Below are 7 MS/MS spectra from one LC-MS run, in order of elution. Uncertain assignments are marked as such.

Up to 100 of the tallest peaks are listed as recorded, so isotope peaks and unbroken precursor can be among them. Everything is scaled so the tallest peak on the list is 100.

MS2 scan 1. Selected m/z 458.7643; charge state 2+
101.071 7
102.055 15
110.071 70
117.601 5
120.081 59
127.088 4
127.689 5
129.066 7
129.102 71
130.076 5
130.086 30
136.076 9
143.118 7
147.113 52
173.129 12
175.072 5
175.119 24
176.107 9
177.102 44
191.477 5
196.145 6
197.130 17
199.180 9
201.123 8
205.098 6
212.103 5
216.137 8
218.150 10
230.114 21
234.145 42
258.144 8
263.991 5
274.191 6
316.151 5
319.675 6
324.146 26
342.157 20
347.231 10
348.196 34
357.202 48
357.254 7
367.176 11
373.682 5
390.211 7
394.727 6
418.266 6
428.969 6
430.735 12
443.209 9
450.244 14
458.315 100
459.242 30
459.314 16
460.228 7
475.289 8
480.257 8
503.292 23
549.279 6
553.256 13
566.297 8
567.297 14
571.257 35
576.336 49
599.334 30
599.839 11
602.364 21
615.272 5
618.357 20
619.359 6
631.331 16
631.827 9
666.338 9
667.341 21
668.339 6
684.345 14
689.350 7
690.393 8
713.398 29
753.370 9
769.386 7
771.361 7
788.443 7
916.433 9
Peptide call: unidentified

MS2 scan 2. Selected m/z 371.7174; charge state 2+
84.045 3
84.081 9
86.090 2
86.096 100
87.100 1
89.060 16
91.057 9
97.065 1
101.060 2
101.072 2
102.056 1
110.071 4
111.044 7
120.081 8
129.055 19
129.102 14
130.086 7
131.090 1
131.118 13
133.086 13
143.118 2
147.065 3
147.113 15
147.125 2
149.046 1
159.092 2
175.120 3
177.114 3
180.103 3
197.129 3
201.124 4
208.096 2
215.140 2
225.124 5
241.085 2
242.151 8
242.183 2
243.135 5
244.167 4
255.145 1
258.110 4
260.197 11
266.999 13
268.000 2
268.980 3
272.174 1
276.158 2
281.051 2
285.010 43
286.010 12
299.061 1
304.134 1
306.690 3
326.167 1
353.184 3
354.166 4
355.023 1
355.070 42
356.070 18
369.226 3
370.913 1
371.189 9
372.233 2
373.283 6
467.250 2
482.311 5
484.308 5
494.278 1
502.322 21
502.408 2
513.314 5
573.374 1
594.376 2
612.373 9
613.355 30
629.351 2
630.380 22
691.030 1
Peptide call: not identified

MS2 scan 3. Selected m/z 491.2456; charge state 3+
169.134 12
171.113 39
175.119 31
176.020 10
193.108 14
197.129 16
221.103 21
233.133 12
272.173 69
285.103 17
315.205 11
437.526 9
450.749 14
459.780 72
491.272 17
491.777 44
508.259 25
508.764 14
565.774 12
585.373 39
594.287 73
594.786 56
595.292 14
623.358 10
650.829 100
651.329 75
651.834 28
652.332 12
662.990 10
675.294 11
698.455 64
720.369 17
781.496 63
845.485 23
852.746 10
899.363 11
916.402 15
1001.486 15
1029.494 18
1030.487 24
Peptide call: no reliable match

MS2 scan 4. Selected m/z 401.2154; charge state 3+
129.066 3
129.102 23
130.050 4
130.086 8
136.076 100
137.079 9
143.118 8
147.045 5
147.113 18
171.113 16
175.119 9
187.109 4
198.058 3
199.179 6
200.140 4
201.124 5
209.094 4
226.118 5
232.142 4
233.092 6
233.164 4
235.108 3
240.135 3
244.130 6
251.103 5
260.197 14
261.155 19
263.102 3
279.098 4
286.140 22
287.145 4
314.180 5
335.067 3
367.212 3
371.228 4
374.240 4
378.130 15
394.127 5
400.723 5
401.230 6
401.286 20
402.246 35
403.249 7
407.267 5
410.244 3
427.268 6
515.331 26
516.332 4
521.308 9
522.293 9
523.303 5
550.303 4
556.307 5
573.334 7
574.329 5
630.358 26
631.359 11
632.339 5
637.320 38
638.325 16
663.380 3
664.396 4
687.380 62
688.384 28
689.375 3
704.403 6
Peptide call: unknown

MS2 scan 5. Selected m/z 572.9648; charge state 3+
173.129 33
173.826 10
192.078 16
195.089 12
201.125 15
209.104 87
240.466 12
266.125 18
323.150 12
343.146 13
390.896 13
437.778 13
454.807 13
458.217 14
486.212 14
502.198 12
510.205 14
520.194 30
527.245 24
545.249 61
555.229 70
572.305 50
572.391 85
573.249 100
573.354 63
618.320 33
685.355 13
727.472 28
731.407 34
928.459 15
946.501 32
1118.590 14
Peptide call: no peptide assigned

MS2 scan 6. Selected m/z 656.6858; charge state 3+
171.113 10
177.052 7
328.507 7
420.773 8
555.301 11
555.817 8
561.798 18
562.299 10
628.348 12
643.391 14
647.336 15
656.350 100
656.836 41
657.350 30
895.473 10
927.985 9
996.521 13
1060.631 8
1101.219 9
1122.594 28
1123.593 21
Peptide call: LGSSSLTSIPEEVREHVK - uncertain, 60%
Annotated peaks: y9 (1122.594); y9(2+) (561.798); y17(2+) (927.985); b2 (171.113); y9(2+) isotope (562.299); y9 isotope (1123.593)

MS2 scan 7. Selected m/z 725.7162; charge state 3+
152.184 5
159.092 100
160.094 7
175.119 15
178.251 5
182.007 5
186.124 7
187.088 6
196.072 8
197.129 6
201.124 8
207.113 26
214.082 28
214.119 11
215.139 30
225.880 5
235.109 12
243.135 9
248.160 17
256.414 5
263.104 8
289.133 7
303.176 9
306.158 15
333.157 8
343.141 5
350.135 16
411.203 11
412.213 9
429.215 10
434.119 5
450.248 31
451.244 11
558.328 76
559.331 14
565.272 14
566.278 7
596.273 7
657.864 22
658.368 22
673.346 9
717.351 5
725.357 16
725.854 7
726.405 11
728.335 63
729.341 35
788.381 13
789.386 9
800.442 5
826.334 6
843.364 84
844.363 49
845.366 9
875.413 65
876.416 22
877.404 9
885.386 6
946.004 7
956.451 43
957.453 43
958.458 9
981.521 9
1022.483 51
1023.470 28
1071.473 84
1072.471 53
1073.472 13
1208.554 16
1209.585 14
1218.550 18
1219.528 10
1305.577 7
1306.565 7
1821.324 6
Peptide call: NVAQYGLDPATRYPNLNLR - favoured, 70%
Annotated peaks: y1 (175.119); y11(2+) (657.864); y14(2+) (800.442); y16(2+) (946.004); y17(2+) (981.521); b2 (214.119); a2 (186.124); y11(2+) isotope (658.368)
Probable second peptide in the scan: ELWFSDDPNVTK, charge 2, m/z 725.85; its peaks: b2 (243.135); y2 (248.160); b3 (429.215); y5 (558.328); y7 (788.381); y8 (875.413); y9 (1022.483)

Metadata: This one is from Mus musculus. Digestion enzyme: trypsin. Fragmentation by HCD; spectra measured on Orbitrap Exploris 480.